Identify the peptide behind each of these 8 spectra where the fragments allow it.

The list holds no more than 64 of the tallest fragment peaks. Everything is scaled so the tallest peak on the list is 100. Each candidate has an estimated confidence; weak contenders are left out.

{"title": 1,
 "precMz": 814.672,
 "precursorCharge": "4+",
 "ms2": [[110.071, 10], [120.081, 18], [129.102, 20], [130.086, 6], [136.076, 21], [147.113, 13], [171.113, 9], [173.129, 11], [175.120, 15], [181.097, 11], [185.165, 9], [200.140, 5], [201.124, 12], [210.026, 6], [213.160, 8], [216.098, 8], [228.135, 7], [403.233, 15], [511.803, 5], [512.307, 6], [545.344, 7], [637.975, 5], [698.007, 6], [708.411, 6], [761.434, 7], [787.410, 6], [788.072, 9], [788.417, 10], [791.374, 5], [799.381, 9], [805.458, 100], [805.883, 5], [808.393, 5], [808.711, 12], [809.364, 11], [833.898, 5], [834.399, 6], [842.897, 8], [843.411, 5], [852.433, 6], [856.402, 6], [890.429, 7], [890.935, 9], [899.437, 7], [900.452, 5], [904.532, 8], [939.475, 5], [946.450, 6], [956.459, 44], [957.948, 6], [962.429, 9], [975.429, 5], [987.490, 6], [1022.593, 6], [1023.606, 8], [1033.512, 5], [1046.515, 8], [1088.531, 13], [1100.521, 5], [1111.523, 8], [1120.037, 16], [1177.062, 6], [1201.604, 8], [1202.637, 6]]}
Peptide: VTNN[Deamidated]MQRPGFATHAASINPTELVPYGLSLR, probability 0.35 / VTN[Deamidated]NMQRPGFATHAASINPTELVPYGLSLR, probability 0.35 / VTNNMQ[Deamidated]RPGFATHAASINPTELVPYGLSLR, probability 0.10
Ions assigned (top candidate):
m/z 805.458: y(7)
m/z 956.459: b(18) 2+
m/z 136.076: Y immonium
m/z 120.081: F immonium
m/z 1120.037: b(21) 2+
m/z 403.233: y(7) 2+
m/z 175.120: y(1)
m/z 201.124: b(2)
m/z 173.129: a(2)
m/z 110.071: H immonium
m/z 890.935: b(17)-NH3 2+
m/z 799.381: b(15) 2+
m/z 171.113: int(GL)
m/z 185.165: int(LV-CO)
m/z 904.532: y(8)
m/z 842.897: b(16) 2+
m/z 216.098: int(TN)
m/z 1046.515: b(20)-H2O 2+
m/z 213.160: int(LV)
m/z 1111.523: b(21)-NH3 2+
m/z 890.429: b(17)-H2O 2+
m/z 899.437: b(17) 2+
m/z 228.135: int(IN)
m/z 545.344: y(5)
m/z 834.399: b(16)-H2O 2+ isotope
m/z 708.411: y(6)
m/z 637.975: b(18) 3+
m/z 200.140: int(IN-CO)
m/z 833.898: b(16)-H2O 2+

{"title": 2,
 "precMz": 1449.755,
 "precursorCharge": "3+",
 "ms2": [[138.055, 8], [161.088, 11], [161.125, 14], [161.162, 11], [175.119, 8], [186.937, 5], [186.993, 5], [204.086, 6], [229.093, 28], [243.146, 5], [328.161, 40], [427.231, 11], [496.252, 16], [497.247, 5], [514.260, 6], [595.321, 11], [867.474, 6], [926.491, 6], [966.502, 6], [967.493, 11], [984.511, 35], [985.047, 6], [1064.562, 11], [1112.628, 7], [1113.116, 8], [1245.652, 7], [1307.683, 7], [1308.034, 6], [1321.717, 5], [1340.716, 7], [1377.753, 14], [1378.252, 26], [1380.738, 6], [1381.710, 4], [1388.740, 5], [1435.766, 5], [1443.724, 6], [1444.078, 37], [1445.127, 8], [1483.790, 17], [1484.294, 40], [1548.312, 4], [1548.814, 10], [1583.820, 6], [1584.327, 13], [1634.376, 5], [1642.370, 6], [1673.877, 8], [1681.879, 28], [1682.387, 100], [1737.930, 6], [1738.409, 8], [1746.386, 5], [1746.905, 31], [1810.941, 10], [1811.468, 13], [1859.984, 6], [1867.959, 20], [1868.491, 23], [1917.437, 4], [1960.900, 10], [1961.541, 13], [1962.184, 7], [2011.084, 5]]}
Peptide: NNVVSVNKEPVAEPDIMATN[Deamidated]GVVHVITNVLQPPANRPQER, probability 0.60 / NNVVSVNKEPVAEPDIMATNGVVHVITNVLQ[Deamidated]PPANRPQER, probability 0.05 / NNVVSVNKEPVAEPDIMATNGVVHVITN[Deamidated]VLQPPANRPQER, probability 0.05
Ions assigned (top candidate):
m/z 1682.387: y(31) 2+
m/z 1484.294: y(27) 2+
m/z 328.161: b(3)
m/z 1444.078: p-NH3 3+
m/z 984.511: b(9)
m/z 1746.905: y(32) 2+
m/z 229.093: b(2)
m/z 1681.879: b(32)-H2O 2+
m/z 1378.252: y(25) 2+
m/z 1867.959: y(34) 2+
m/z 496.252: b(5)-H2O
m/z 1584.327: y(29) 2+
m/z 967.493: y(8)
m/z 595.321: b(6)-H2O
m/z 427.231: b(4)
m/z 1064.562: y(9)
m/z 1810.941: y(33) 2+
m/z 1548.814: y(28) 2+
m/z 1673.877: y(31)-NH3 2+
m/z 175.119: y(1)
m/z 1738.409: y(32)-NH3 2+
m/z 1112.628: y(20) 2+
m/z 1340.716: y(37) 3+
m/z 1443.724: p-H2O 3+
m/z 985.047: y(17) 2+
m/z 966.502: b(9)-H2O
m/z 514.260: b(5)
m/z 1380.738: b(13)
m/z 1642.370: b(31) 2+
m/z 1321.717: y(24) 2+
m/z 243.146: int(NK)
m/z 1435.766: y(26) 2+

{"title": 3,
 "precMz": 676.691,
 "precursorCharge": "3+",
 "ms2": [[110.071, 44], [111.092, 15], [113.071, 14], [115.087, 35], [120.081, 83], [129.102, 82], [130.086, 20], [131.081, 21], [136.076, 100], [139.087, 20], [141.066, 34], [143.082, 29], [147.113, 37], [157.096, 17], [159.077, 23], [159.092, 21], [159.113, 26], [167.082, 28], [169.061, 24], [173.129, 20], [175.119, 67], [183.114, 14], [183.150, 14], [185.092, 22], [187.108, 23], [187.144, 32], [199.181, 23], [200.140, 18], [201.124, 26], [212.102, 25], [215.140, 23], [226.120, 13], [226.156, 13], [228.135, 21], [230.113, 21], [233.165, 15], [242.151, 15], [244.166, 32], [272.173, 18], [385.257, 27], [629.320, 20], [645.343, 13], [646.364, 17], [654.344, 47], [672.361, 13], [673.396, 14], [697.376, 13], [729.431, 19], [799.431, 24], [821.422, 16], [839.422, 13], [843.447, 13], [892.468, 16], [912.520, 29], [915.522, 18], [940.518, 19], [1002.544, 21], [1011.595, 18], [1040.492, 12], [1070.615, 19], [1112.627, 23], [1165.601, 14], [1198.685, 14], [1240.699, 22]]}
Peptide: AASASESALQTVIK[Acetyl]EDLPR, probability 0.90
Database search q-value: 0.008
Ions assigned:
m/z 175.119: y(1)
m/z 115.087: a(2)
m/z 143.082: b(2)
m/z 912.520: y(7)
m/z 385.257: y(3)
m/z 212.102: b(3)-H2O
m/z 799.431: y(6)
m/z 1112.627: y(9)
m/z 1240.699: y(10)
m/z 230.113: b(3)
m/z 629.320: y(5)
m/z 272.173: y(2)
m/z 1011.595: y(8)

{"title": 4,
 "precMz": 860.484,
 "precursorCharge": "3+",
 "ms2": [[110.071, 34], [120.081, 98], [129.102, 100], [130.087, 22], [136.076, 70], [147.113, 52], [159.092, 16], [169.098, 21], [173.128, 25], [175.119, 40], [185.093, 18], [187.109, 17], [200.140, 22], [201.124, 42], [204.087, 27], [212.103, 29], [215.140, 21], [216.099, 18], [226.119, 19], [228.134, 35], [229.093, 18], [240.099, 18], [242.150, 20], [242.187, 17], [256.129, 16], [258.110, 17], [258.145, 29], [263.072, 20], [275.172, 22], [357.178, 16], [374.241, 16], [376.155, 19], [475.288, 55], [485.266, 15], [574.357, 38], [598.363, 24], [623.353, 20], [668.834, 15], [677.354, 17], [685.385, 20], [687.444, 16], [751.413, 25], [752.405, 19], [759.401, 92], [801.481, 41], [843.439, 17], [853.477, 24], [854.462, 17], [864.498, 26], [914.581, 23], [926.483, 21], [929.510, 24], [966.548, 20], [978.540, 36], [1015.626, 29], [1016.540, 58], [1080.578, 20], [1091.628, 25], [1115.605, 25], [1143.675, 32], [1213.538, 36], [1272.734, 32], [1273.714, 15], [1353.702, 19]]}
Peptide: LKQEVSPALNNLQ[Deamidated]QTLNIVTVQK, probability 0.60 / LKQEVSPALNN[Deamidated]LQQTLNIVTVQK, probability 0.25 / LKQEVSPALN[Deamidated]NLQQTLNIVTVQK, probability 0.10
Ions assigned (top candidate):
m/z 129.102: y(1)-H2O
m/z 475.288: y(4)
m/z 147.113: y(1)
m/z 801.481: y(7)
m/z 574.357: y(5)
m/z 1143.675: y(10)
m/z 1272.734: y(11)
m/z 1015.626: y(9)
m/z 258.145: y(2)-NH3
m/z 853.477: b(8)
m/z 598.363: b(5)
m/z 914.581: y(8)
m/z 130.087: y(1)-NH3
m/z 275.172: y(2)
m/z 623.353: int(PALNNL)
m/z 966.548: b(9)
m/z 685.385: b(6)
m/z 242.187: b(2)
m/z 256.129: int(SPA)
m/z 687.444: y(6)
m/z 357.178: int(QEV)
m/z 374.241: y(3)

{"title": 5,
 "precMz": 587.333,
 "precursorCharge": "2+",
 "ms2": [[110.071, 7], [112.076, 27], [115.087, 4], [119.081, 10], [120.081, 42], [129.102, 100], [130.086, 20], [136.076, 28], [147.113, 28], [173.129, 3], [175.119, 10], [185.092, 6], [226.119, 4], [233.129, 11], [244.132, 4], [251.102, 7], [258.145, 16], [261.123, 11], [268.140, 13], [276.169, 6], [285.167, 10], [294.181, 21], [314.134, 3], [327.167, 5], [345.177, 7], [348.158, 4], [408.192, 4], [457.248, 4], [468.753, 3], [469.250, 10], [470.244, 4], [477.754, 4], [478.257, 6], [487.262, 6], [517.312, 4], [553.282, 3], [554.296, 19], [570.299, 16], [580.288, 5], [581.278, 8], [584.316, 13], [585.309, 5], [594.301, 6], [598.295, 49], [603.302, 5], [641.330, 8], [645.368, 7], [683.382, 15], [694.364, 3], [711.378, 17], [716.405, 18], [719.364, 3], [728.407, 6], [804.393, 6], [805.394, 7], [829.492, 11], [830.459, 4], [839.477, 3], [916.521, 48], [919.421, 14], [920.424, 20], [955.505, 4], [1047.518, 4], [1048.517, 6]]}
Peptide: TK[Formyl]SLAQQLTR, probability 0.65 / T[Formyl]KSLAQQLTR, probability 0.20
Ions assigned (top candidate):
m/z 916.521: y(8)
m/z 716.405: y(6)
m/z 258.145: b(2)
m/z 829.492: y(7)
m/z 175.119: y(1)
m/z 345.177: b(3)
m/z 645.368: y(5)
m/z 276.169: y(2)
m/z 327.167: b(3)-H2O
m/z 517.312: y(4)

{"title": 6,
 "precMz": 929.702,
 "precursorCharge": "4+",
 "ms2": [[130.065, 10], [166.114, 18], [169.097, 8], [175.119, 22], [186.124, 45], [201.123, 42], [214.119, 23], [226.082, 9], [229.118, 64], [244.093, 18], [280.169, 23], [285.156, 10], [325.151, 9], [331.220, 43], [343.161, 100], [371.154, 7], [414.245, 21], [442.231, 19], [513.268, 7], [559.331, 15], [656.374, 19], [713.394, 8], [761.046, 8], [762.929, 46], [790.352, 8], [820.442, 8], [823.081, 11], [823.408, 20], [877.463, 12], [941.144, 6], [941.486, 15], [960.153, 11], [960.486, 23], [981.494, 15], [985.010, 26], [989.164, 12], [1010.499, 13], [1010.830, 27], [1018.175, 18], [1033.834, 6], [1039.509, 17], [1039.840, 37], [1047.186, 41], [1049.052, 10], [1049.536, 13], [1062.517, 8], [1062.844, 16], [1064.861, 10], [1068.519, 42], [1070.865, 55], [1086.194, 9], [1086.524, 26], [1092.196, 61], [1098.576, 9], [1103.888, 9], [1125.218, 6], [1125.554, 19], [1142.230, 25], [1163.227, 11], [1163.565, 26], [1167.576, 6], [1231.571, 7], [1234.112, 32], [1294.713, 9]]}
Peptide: VENVASSSGPM[Oxidation]RW[Oxidation]WQSQNDVNPVSLQLDLDRR, probability 0.25 / VENVASSSGPM[Oxidation]RWW[Oxidation]QSQNDVNPVSLQLDLDRR, probability 0.25 / VENVASSSGPMRW[Oxidation]W[Oxidation]QSQNDVNPVSLQLDLDRR, probability 0.10 / VENVASSSGP[Oxidation]MRW[Oxidation]WQSQNDVNPVSLQLDLDRR, probability 0.05
Ions assigned (top candidate):
m/z 343.161: b(3)
m/z 229.118: b(2)
m/z 1092.196: y(28) 3+
m/z 762.929: y(13) 2+
m/z 186.124: int(NV-CO)
m/z 331.220: y(2)
m/z 201.123: a(2)
m/z 1068.519: y(27) 3+
m/z 1039.840: y(26) 3+ isotope
m/z 1234.112: y(20)-H2O 2+
m/z 1010.830: y(25) 3+ isotope
m/z 1163.565: y(30) 3+ isotope
m/z 985.010: y(17) 2+
m/z 214.119: int(NV)
m/z 280.169: y(4) 2+
m/z 175.119: y(1)
m/z 1125.554: y(29) 3+ isotope
m/z 656.374: y(11) 2+
m/z 442.231: b(4)
m/z 244.093: int(EN)
m/z 166.114: y(2) 2+
m/z 1039.509: y(26) 3+
m/z 941.486: y(16) 2+
m/z 559.331: y(4)
m/z 1010.499: y(25) 3+
m/z 877.463: y(15) 2+
m/z 1163.227: y(30) 3+
m/z 285.156: int(NVA)
m/z 325.151: b(3)-H2O
m/z 1294.713: y(11)-NH3
m/z 226.082: int(EN-H2O)
m/z 820.442: y(14) 2+
m/z 713.394: y(12) 2+
m/z 513.268: b(5)
m/z 1231.571: b(12)
m/z 1125.218: y(29) 3+
m/z 1167.576: b(12)-CH4SO

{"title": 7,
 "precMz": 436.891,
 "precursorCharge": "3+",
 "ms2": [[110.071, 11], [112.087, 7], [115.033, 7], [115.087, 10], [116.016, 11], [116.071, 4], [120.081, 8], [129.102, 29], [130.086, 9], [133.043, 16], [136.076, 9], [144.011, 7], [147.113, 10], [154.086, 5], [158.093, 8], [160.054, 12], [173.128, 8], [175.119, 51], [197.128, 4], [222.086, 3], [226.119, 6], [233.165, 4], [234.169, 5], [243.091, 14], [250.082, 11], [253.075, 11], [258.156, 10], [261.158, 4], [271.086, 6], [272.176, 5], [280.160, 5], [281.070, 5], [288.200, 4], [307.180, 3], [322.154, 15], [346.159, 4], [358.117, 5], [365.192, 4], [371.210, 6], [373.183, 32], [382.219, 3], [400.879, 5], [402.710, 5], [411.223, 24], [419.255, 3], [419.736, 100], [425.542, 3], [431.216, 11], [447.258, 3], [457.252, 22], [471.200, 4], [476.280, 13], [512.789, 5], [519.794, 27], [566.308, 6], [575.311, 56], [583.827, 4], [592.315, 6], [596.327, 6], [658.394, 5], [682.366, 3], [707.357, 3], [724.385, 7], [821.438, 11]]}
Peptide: none found

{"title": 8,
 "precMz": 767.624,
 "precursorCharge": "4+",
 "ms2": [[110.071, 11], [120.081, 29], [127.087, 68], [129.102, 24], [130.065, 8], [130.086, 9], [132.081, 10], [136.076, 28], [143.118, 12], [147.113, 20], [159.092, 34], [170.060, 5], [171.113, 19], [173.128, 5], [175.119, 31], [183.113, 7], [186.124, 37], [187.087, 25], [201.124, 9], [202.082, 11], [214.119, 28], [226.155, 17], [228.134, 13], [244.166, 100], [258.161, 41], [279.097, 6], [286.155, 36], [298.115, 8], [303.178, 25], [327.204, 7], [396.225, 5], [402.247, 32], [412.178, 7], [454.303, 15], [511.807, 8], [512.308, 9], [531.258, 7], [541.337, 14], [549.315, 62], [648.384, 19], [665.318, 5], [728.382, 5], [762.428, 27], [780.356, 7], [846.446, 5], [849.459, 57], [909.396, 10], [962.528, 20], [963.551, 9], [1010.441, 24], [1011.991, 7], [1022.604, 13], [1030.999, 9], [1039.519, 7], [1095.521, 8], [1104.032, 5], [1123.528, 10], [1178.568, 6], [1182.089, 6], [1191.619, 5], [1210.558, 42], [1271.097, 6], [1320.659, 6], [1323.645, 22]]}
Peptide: EPWPNSDPPFSFKNVISLTEDVDEFR with an M+2 precursor, probability 0.80 / EPWPNSDPPFSFKN[Deamidated]VISLTEDVDEFR with an M+1 precursor, probability 0.05
Ions assigned (top candidate):
m/z 1210.558: y(10)
m/z 159.092: W immonium
m/z 175.119: y(1)
m/z 120.081: F immonium
m/z 1010.441: y(8)
m/z 1323.645: y(11)
m/z 1123.528: y(9)
m/z 909.396: y(7)
m/z 780.356: y(6)

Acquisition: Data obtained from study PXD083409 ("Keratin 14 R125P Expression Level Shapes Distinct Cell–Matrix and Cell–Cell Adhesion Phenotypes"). The sample was prepared from Homo sapiens. Cells grown 72 h, crosslinked with DTBP, lysed in RIPA, cell bodies washed off, adhesion complexes scraped, acetone-precipitated, in-gel trypsin digested; nanoLC-MS/MS (UltiMate 3000, Q Exactive HF, 60 min gradient), Mascot/Scaffold spectral counting. Sample conditions: material: integrin adhesion complexes from keratinocytes; time: 72 h culture; extract: DTBP-crosslinked integrin adhesion complex isolation, in-gel trypsin digestion. Peptides were produced with trypsin as the protease. The experiment used Q Exactive HF as its mass spectrometer.